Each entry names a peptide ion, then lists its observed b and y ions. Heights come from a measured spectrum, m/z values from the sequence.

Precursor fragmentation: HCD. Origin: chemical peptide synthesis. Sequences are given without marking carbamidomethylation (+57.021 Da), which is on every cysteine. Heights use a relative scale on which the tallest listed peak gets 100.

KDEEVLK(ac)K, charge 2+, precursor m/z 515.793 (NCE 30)
147.113 <65> [y(1)]
244.129 <18> [b(2)]
317.218 <72> [y(2)]
373.172 <8> [b(3)]
430.302 <38> [y(3)]
502.214 <8> [b(4)]
529.371 <24> [y(4)]
601.283 <14> [b(5)]
658.413 <19> [y(5)]
714.367 <27> [b(6)]
787.456 <39> [y(6)]
884.472 <27> [b(7)]
902.483 <100> [y(7)]

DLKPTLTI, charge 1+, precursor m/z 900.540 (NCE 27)
233.150 <1> [y(2)]
346.234 <3> [y(3)]
357.213 <3> [b(3)]
454.266 <4> [b(4)]
544.334 <100> [y(5)]
555.314 <7> [b(5)]
668.398 <36> [b(6)]
672.429 <14> [y(6)]
769.445 <18> [b(7)]
785.513 <12> [y(7)]

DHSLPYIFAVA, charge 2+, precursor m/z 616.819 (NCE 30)
189.123 <23> [y(2)]
253.093 <4> [b(2)]
260.160 <2> [y(3)]
340.125 <5> [b(3)]
357.166 <2> [b(6)++]
407.229 <1> [y(4)]
413.708 <28> [b(7)++]
453.209 <19> [b(4)]
487.243 <33> [b(8)++]
522.761 <7> [b(9)++]
550.262 <2> [b(5)]
713.325 <42> [b(6)]
826.409 <100> [b(7)]
973.478 <25> [b(8)]
1044.515 <38> [b(9)]

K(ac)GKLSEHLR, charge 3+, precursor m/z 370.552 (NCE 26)
175.119 <49> [y(1)]
213.135 <64> [y(3)++]
228.134 <95> [b(2)]
278.676 <6> [b(5)++]
288.203 <67> [y(2)]
321.172 <17> [y(5)++]
356.229 <35> [b(3)]
377.714 <18> [y(6)++]
411.727 <6> [b(7)++]
425.262 <97> [y(3)]
469.313 <24> [b(4)]
554.305 <36> [y(4)]
556.345 <5> [b(5)]
641.337 <100> [y(5)]
685.388 <13> [b(6)]
754.421 <89> [y(6)]

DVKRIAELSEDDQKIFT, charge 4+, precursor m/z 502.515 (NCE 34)
120.066 <100> [y(1)]
215.103 <10> [b(2)]
250.153 <1> [b(4)++]
267.134 <18> [y(2)]
318.689 <1> [y(5)++]
342.214 <2> [b(6)++]
406.735 <13> [b(7)++]
463.277 <19> [b(8)++]
499.299 <6> [b(4)]
506.793 <14> [b(9)++]
508.313 <13> [y(4)]
543.281 <2> [b(14)+++]
571.314 <16> [b(10)++]
580.976 <10> [b(15)+++]
612.383 <3> [b(5)]
628.828 <22> [b(11)++]
629.999 <1> [b(16)+++]
636.372 <4> [y(5)]
683.420 <6> [b(6)]
686.341 <24> [b(12)++]
750.370 <12> [b(13)++]
812.462 <12> [b(7)]
814.418 <6> [b(14)++]
870.960 <2> [b(15)++]
925.547 <9> [b(8)]
1012.579 <3> [b(9)]
1141.621 <1> [b(10)]
1256.648 <1> [b(11)]

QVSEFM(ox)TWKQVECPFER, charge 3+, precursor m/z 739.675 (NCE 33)
175.119 <48> [y(1)]
226.119 <7> [y(3)++]
228.134 <22> [b(2)]
274.645 <6> [y(4)++]
304.162 <6> [y(2)]
354.660 <7> [y(5)++]
451.230 <8> [y(3)]
548.283 <85> [y(4)]
577.271 <4> [b(9)++]
596.793 <11> [y(9)++]
689.832 <11> [y(10)++]
690.834 <4> [b(11)++]
708.313 <84> [y(5)]
813.874 <8> [y(12)++]
837.356 <100> [y(6)]
839.360 <8> [b(7)]
887.408 <17> [y(13)++]
936.424 <84> [y(7)]
995.445 <21> [y(15)++]
1044.979 <4> [y(16)++]
1064.483 <97> [y(8)]
1153.535 <4> [b(9)]
1192.578 <51> [y(9)]
1378.657 <20> [y(10)]
1380.662 <6> [b(11)]
1479.705 <11> [y(11)]

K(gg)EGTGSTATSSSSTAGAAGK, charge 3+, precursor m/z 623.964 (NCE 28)
147.113 <2> [y(1)]
204.134 <16> [y(2)]
275.171 <16> [y(3)]
346.208 <5> [y(4)]
372.188 <11> [b(2)]
375.193 <2> [y(9)++]
388.183 <6> [b(7)++]
403.230 <28> [y(5)]
423.701 <15> [b(8)++]
462.225 <7> [y(11)++]
474.225 <21> [b(9)++]
474.267 <11> [y(6)]
512.749 <9> [y(12)++]
517.741 <4> [b(10)++]
530.257 <9> [b(4)]
548.267 <3> [y(13)++]
561.257 <3> [b(11)++]
575.315 <32> [y(7)]
662.347 <64> [y(8)]
674.310 <13> [b(6)]
749.379 <100> [y(9)]
762.842 <3> [b(16)++]
775.358 <36> [b(7)]
836.411 <96> [y(10)]
846.395 <62> [b(8)]
923.443 <73> [y(11)]
947.443 <22> [b(9)]
1024.491 <38> [y(12)]
1034.475 <9> [b(10)]
1095.528 <4> [y(13)]
1121.507 <3> [b(11)]

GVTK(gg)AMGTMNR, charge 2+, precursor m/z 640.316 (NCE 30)
157.097 <7> [b(2)]
175.119 <5> [y(1)]
258.145 <6> [b(3)]
289.162 <5> [y(2)]
420.202 <8> [y(3)]
500.283 <6> [b(4)]
511.747 <17> [y(8)++]
521.250 <8> [y(4)]
562.271 <49> [y(9)++]
571.320 <9> [b(5)]
578.271 <51> [y(5)]
611.805 <7> [y(10)++]
702.360 <5> [b(6)]
709.312 <64> [y(6)]
780.349 <100> [y(7)]
1022.487 <18> [y(8)]
1105.513 <1> [b(10)]
1123.535 <14> [y(9)]